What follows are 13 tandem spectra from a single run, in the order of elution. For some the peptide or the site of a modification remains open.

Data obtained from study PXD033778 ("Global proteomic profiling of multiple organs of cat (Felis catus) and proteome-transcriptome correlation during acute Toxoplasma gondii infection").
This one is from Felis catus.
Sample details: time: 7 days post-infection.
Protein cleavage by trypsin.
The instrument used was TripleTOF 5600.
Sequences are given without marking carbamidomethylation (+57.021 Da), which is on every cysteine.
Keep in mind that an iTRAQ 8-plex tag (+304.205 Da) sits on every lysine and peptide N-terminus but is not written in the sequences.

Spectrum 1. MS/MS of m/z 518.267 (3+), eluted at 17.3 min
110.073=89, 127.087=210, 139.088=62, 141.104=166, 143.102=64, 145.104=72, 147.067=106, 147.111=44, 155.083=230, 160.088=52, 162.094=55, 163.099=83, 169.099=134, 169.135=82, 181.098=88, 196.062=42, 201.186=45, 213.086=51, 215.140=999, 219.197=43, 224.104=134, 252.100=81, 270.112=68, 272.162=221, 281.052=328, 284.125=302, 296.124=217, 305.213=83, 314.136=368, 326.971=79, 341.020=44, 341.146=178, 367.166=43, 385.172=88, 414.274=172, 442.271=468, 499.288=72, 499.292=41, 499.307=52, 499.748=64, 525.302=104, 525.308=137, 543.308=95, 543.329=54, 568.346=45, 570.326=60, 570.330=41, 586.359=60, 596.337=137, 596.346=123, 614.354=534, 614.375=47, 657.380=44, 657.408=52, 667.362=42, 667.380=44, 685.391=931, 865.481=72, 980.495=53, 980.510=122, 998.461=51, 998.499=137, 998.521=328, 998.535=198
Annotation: y2 = 215.140 | y3 = 272.162 | b1 = 442.271 | b2 = 543.329 | b3 = 614.354 | b4 = 685.391 | b7 = 998.521 | b2-H2O = 525.308 | b3-H2O = 596.346 | b4-H2O = 667.380 | b6-H2O = 865.481 | b7-H2O = 980.510 | a1 = 414.274 | a3 = 586.359 | int GP-CO = 127.087 | int GP = 155.083 | int DP = 213.086 | int DPA = 284.125 | int PTD-H2O = 296.124 | int PTD = 314.136 | int PADG = 341.146 | int APTD = 385.172 | Imm-H = 110.073 | tag ion = 305.213
Top candidate: HTAAPTDPADGPV - 0.99
Modified residues: only the fixed ones
Calculated mass: 1551.7836 Da
Matched intensity: 65%
Backbone bonds with an ion: 7 of 12

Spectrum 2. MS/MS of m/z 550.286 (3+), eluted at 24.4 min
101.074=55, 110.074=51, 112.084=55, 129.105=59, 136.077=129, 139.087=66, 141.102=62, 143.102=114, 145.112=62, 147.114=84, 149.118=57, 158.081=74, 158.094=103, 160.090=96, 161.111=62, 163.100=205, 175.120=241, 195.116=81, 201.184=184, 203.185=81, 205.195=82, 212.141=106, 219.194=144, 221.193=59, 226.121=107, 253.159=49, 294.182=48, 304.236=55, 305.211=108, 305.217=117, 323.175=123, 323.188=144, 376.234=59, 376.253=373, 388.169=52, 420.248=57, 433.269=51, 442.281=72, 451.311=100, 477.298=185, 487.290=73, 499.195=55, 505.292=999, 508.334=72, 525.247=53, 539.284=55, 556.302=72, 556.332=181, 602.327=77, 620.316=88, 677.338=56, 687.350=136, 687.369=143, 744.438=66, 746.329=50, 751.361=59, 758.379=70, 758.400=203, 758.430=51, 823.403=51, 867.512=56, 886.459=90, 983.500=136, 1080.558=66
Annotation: y1 = 175.120 | y5 = 620.316 | y6 = 751.361 | b1 = 376.253 | b2 = 505.292 | y1-NH3 = 158.094 | y4-CH4SO = 442.281 | y7-CH4SO = 758.400 | y8-CH4SO = 886.459 | y10-CH4SO = 1080.558 | b2-H2O = 487.290 | a2 = 477.298 | int AMNA = 388.169 | int PPQAM = 525.247 | tag ion = 305.211
Top candidate: AEPPQAMNALM[Oxidation]R - 0.75; else AEPPQAM[Oxidation]NALMR - 0.10
The peaks do not settle the modification site.

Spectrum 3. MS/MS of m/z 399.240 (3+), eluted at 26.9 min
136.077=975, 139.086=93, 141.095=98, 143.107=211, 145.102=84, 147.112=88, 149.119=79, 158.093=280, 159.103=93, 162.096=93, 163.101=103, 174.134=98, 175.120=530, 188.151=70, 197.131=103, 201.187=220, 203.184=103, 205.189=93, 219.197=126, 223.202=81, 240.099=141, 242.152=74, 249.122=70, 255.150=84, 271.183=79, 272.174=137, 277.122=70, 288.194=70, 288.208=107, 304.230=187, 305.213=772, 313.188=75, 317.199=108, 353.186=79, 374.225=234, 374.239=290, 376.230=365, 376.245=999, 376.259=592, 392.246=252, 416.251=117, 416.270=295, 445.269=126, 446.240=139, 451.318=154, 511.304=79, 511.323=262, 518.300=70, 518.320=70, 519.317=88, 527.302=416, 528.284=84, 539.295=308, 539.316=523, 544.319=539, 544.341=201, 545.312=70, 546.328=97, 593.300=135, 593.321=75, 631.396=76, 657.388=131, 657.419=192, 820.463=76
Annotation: y1 = 175.120 | y2 = 288.208 | y3 = 416.270 | y4 = 544.319 | y5 = 657.419 | y6 = 820.463 | b1 = 376.245 | b2 = 539.316 | y1-NH3 = 158.093 | y2-NH3 = 271.183 | y4-NH3 = 527.302 | a2 = 511.323 | Imm-Y = 136.077 | tag ion = 305.213
Top candidate: AYLQQLR - 0.99
Modified residues: only the fixed ones
Calculated mass: 1194.7028 Da
Matched intensity: 47%
Backbone bonds with an ion: 6 of 6

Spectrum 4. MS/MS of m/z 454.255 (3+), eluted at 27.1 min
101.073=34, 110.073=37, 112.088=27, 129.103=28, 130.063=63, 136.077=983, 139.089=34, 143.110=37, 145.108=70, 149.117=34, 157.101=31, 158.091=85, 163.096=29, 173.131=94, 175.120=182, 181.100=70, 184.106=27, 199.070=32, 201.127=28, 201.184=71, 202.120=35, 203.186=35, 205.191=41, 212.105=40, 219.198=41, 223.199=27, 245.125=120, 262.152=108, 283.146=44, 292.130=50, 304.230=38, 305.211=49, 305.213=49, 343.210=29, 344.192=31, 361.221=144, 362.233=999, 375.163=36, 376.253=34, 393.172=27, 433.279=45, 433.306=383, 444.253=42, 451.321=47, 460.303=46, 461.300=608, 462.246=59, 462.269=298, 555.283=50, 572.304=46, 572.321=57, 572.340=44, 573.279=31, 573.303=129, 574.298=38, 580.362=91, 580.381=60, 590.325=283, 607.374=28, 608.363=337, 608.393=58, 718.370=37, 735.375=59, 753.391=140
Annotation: y1 = 175.120 | y2 = 262.152 | y3 = 361.221 | y4 = 462.269 | y5 = 590.325 | y6 = 753.391 | b1 = 362.233 | b2 = 461.300 | b3 = 608.363 | y1-NH3 = 158.091 | y2-NH3 = 245.125 | y3-H2O = 343.210 | y3-NH3 = 344.192 | y4-H2O = 444.253 | y5-H2O = 572.321 | y5-NH3 = 573.303 | y6-H2O = 735.375 | a2 = 433.306 | a3 = 580.381 | int YQ = 292.130 | Imm-R-NH3 = 112.088 | Imm-Y = 136.077 | tag ion = 305.213
Top candidate: GVFYQTVSR - 0.99
Modified residues: only the fixed ones
Calculated mass: 1359.7454 Da
Matched intensity: 74%
Backbone bonds with an ion: 8 of 8

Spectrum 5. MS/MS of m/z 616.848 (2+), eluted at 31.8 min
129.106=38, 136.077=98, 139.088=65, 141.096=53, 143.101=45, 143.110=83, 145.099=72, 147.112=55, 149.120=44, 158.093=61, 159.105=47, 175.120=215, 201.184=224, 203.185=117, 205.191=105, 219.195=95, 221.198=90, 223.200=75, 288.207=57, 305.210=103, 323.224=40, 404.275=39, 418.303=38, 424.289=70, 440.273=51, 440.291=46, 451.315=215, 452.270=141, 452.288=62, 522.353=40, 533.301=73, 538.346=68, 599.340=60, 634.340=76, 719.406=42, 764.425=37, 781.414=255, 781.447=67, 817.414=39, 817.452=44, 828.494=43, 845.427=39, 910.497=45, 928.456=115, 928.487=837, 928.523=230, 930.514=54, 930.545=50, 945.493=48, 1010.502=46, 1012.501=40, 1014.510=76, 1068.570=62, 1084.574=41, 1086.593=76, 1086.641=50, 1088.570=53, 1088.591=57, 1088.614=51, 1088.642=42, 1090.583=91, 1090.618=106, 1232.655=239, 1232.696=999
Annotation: y1 = 175.120 | y2 = 288.207 | y5 = 533.301 | y6 = 634.340 | y7 = 781.414 | b1 = 452.288 | b2 = 599.340 | b6 = 945.493 | y1-NH3 = 158.093 | a1 = 424.289 | tag ion = 305.210
Top candidate: FFTSGTIR - 0.90
Modified residues: only the fixed ones
Calculated mass: 1231.6868 Da
Matched intensity: 16%
Backbone bonds with an ion: 5 of 7

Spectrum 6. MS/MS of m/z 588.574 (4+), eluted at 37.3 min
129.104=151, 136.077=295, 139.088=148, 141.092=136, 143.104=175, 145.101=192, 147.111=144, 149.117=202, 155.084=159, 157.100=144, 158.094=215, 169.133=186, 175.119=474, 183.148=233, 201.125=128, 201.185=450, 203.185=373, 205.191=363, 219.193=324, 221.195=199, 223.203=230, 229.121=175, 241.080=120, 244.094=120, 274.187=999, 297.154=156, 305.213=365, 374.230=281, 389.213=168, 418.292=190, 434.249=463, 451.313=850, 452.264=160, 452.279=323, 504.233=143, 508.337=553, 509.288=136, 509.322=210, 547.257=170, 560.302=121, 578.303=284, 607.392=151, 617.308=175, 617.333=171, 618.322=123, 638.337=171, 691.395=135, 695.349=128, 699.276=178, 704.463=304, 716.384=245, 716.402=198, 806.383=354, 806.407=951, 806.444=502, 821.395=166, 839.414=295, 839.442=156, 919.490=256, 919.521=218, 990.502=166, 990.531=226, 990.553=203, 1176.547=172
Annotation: y1 = 451.313 | y2 = 508.337 | y3 = 607.392 | y4 = 704.463 | b1 = 434.249 | b3 = 578.303 | b4 = 691.395 | b5 = 806.407 | b6 = 919.490 | b7 = 990.531 | b3-H2O = 560.302
Top candidate: EGSLDLALEGGVDSPVGK - 0.99
Modified residues: only the fixed ones
Calculated mass: 2350.2841 Da
Matched intensity: 26%
Backbone bonds with an ion: 10 of 17

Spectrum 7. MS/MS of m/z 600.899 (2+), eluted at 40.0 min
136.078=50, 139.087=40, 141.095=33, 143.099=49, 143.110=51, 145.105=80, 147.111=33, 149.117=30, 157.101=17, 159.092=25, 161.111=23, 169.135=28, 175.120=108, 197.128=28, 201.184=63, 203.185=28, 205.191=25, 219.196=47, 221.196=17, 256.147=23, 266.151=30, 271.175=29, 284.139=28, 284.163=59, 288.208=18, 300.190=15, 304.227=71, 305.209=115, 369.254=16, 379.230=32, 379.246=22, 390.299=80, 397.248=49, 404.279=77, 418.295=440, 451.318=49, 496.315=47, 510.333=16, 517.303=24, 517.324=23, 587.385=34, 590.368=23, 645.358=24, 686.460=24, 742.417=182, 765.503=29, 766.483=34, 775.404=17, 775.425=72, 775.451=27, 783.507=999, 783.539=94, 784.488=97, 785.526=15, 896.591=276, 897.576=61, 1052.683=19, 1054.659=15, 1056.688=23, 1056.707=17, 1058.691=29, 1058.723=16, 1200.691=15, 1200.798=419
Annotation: y1 = 175.120 | y2 = 288.208 | y5 = 587.385 | y6 = 686.460 | y7 = 783.507 | b1 = 418.295 | y2-NH3 = 271.175 | y7-H2O = 765.503 | y7-NH3 = 766.483 | a1 = 390.299 | precursor = 1200.798 | int PVS-H2O = 266.151 | int PVS = 284.163 | int VSL = 300.190 | int PVSL = 397.248 | int PVSLV = 496.315
Top candidate: IPVSLVLR - 0.98
Modified residues: only the fixed ones
Calculated mass: 1199.7908 Da
Matched intensity: 53%
Backbone bonds with an ion: 5 of 7

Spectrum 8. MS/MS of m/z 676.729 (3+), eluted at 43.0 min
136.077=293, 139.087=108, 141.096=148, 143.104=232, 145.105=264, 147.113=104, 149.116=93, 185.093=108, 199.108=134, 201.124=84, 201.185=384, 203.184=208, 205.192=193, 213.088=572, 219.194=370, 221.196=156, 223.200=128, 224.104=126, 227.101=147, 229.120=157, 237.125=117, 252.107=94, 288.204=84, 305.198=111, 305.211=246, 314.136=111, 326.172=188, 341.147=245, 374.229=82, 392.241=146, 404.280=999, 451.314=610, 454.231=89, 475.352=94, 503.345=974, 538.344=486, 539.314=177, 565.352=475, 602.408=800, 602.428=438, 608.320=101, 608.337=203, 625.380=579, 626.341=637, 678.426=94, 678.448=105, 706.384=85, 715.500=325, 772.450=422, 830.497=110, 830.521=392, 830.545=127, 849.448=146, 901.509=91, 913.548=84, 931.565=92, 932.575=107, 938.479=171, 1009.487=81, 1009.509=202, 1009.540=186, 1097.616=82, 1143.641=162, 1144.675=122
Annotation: y1 = 451.314 | y2 = 538.344 | y3 = 625.380 | y4 = 772.450 | y7 = 1097.616 | b1 = 404.280 | b2 = 503.345 | b3 = 602.408 | b4 = 715.500 | b5 = 830.521 | b6 = 931.565 | b8 = 1143.641 | b6-H2O = 913.548 | a2 = 475.352 | tag ion = 305.211 | b6 isotope = 932.575
Top candidate: VVVIDTPDLFSSK - 0.99
Modified residues: only the fixed ones
Calculated mass: 2027.1764 Da
Matched intensity: 42%
Backbone bonds with an ion: 11 of 12

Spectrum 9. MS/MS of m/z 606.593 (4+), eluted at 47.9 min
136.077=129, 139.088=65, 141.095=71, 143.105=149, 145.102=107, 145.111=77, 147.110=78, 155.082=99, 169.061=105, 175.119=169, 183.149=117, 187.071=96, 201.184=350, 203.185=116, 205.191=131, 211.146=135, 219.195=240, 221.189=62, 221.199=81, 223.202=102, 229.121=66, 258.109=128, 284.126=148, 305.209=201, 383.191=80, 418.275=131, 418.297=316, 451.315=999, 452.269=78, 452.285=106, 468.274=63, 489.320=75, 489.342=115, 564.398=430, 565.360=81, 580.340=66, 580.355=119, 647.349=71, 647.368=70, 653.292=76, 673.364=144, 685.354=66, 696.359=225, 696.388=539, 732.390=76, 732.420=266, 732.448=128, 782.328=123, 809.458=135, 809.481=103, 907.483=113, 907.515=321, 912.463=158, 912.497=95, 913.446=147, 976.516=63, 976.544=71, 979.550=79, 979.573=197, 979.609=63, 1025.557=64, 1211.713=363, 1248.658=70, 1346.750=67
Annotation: y1 = 451.315 | y2 = 564.398 | y9 = 1248.658 | y10++ = 673.364 | b1 = 418.297 | b3 = 696.388 | b4 = 809.481 | b6 = 979.573 | Imm-Y = 136.077 | tag ion = 305.209
Top candidate: LYDILGVPPGASENELK - 0.99
Modified residues: only the fixed ones
Calculated mass: 2422.3569 Da
Matched intensity: 33%
Backbone bonds with an ion: 8 of 16

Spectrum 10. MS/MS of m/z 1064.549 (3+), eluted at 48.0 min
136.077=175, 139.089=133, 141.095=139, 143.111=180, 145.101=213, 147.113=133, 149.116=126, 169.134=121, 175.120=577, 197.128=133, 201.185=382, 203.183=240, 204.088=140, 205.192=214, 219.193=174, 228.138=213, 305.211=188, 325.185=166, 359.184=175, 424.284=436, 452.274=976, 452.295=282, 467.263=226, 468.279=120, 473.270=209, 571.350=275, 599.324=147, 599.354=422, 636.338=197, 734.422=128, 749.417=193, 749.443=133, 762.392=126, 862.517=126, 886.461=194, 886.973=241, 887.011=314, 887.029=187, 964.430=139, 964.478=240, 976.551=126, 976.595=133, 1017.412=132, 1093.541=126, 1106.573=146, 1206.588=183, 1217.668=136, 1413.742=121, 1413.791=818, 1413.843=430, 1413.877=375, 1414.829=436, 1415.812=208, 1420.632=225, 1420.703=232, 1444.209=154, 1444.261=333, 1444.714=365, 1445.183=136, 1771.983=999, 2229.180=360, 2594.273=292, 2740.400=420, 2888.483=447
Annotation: y1 = 175.120 | y5 = 636.338 | y6 = 749.443 | y7 = 862.517 | y8 = 976.551 | y12 = 1413.843 | y15 = 1771.983 | y23 = 2740.400 | b1 = 452.274 | b2 = 599.354 | b5 = 964.478 | b7 = 1206.588 | b9 = 1420.703 | a1 = 424.284 | a2 = 571.350 | a3 = 734.422 | Imm-Y = 136.077
Top candidate: FFYSDQNVDSRDPVQLNLLYVQAR - 0.90
Modified residues: only the fixed ones
Calculated mass: 3190.6354 Da
Matched intensity: 37%
Backbone bonds with an ion: 11 of 23

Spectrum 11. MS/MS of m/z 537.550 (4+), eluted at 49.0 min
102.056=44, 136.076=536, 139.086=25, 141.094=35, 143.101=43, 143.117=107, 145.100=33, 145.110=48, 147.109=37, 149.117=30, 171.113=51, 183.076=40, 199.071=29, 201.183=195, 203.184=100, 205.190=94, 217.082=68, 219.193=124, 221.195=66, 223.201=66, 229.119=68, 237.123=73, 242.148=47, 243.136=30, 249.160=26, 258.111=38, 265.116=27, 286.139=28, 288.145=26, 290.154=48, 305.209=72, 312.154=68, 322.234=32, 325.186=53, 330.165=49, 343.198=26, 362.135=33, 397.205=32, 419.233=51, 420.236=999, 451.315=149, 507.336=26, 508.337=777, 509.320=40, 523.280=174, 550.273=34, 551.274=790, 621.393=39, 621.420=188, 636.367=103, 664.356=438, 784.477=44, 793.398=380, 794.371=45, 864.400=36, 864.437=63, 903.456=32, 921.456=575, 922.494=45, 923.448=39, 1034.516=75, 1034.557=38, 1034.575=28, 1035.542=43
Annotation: y1 = 451.315 | y2 = 508.337 | y3 = 621.420 | y4 = 784.477 | b1 = 420.236 | b2 = 551.274 | b3 = 664.356 | b4 = 793.398 | b5 = 864.437 | b6 = 921.456 | b7 = 1034.557 | b6-H2O = 903.456 | a2 = 523.280 | a3 = 636.367 | int GI-CO = 143.117 | int GI = 171.113 | int DT-H2O = 199.071 | int DT = 217.082 | int LD = 229.119 | int TY-CO = 237.123 | int AGI = 242.148 | int TY = 265.116 | int LDT-H2O = 312.154 | int LDT = 330.165 | Imm-Y = 136.076 | tag ion = 305.209
Top candidate: DMLEAGILDTYLGK - 0.99
Modified residues: only the fixed ones
Calculated mass: 2146.1805 Da
Matched intensity: 76%
Backbone bonds with an ion: 11 of 13

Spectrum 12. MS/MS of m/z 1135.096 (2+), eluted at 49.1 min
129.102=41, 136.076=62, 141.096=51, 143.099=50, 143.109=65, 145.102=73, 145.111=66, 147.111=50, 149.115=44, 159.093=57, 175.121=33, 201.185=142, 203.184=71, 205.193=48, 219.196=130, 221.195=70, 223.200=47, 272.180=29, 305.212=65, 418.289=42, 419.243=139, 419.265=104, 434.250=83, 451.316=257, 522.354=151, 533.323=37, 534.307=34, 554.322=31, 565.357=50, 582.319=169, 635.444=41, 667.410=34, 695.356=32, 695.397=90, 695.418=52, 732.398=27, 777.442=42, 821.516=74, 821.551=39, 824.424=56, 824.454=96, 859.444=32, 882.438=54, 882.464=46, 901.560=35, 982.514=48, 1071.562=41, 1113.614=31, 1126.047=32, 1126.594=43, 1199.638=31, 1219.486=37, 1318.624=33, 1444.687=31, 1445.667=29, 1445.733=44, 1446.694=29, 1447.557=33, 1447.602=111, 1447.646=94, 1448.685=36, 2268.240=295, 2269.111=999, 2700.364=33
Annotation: y1 = 451.316 | y2 = 565.357 | b1 = 434.250 | b2 = 533.323 | b4 = 882.464 | b7 = 1199.638 | precursor-NH3++ = 1126.594 | Imm-Y = 136.076 | Imm-W = 159.093 | tag ion = 305.212
Top candidate: EVWYFGLQYVDNK - 0.90
Modified residues: only the fixed ones
Calculated mass: 2268.2040 Da
Matched intensity: 14%
Backbone bonds with an ion: 6 of 12

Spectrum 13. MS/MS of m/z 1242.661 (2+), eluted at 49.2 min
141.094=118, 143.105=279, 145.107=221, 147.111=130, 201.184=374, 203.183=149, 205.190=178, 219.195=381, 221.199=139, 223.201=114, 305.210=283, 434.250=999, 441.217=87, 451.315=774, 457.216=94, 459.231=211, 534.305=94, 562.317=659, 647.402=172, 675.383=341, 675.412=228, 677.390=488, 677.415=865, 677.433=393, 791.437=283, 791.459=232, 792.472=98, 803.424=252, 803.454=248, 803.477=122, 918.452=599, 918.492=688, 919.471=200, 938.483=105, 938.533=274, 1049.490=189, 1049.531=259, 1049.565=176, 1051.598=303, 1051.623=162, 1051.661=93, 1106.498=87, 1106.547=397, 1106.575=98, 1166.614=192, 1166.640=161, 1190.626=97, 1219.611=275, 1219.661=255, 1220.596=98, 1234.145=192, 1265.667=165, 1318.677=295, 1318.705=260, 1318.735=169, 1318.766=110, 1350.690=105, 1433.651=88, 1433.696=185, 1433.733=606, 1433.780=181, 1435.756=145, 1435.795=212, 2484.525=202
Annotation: y1 = 451.315 | y3 = 677.415 | y4 = 791.459 | y5 = 938.533 | y6 = 1051.598 | y7 = 1166.640 | y10 = 1435.795 | b1 = 434.250 | b2 = 562.317 | b4 = 803.454 | b5 = 918.492 | b6 = 1049.531 | b7 = 1106.547 | b8 = 1219.611 | b9 = 1318.705 | b10 = 1433.733 | a3 = 647.402 | precursor-NH3++ = 1234.145
Top candidate: EQLQDMGLVDLFNPEK - 0.99
Modified residues: only the fixed ones
Calculated mass: 2483.3191 Da
Matched intensity: 46%
Backbone bonds with an ion: 13 of 15